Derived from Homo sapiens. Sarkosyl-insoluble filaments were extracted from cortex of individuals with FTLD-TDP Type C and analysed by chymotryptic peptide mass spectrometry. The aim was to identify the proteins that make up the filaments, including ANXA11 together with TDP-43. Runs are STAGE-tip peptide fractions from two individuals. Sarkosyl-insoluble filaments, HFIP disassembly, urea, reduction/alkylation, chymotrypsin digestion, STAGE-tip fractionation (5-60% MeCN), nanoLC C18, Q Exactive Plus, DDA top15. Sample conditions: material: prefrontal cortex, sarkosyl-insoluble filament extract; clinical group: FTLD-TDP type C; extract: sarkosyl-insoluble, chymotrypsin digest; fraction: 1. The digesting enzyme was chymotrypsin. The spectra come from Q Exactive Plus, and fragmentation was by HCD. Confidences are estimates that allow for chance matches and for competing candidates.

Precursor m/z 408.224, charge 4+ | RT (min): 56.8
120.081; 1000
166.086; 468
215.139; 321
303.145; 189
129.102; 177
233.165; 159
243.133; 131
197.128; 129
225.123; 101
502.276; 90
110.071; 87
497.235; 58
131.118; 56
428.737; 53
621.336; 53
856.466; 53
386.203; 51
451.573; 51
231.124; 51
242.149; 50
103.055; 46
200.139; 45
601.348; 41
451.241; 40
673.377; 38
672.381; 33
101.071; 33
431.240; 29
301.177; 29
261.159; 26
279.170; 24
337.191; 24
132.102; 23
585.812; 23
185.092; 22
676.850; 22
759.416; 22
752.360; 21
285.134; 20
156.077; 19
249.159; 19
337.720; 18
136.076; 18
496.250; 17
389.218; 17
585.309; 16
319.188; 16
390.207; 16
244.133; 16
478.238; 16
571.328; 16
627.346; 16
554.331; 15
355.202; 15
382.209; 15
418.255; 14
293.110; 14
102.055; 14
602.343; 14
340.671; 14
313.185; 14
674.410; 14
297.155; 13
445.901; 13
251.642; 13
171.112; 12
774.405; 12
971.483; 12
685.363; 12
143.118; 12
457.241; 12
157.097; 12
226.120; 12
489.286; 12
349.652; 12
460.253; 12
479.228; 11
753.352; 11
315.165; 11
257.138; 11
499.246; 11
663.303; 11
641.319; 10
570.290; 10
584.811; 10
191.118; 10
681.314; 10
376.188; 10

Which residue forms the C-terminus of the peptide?
It is phenylalanine (F).

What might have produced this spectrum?
FLQAAKDPSAVAKHF, 99%

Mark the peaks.
101.071 (imm(Q)), 110.071 (imm(H)), 120.081 (imm(F)), 143.118 (int AV-CO), 157.097 (int PS-CO), 166.086 (y1), 171.112 (int AV), 185.092 (int PS), 200.139 (int AK), 233.165 (a2), 242.149 (int LQ), 251.642 (y4²⁺), 261.159 (b2), 285.134 (y2-H2O), 301.177 (y5²⁺), 303.145 (y2), 313.185 (int LQA), 315.165 (int AKD), 386.203 (int AAKD), 389.218 (b3), 428.737 (y8²⁺), 431.240 (y3), 457.241 (y13³⁺), 460.253 (b4), 502.276 (y4), 554.331 (int PSAVAK), 585.812 (y11²⁺), 601.348 (y5), 621.336 (y12²⁺), 672.381 (y6), 676.850 (y13-NH3²⁺), 685.363 (y13²⁺), 759.416 (y7), 856.466 (y8)

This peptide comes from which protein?
Glucose-6-phosphate isomerase (GPI, P06744), residues 229 to 243.

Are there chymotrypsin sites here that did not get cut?
Missed cleavages: 2; C-terminal to F1 and L2.

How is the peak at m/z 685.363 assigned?
Ion: y13²⁺. m/z: 685.363. Corresponds to the last 13 residues (QAAKDPSAVAKHF), charge 2+.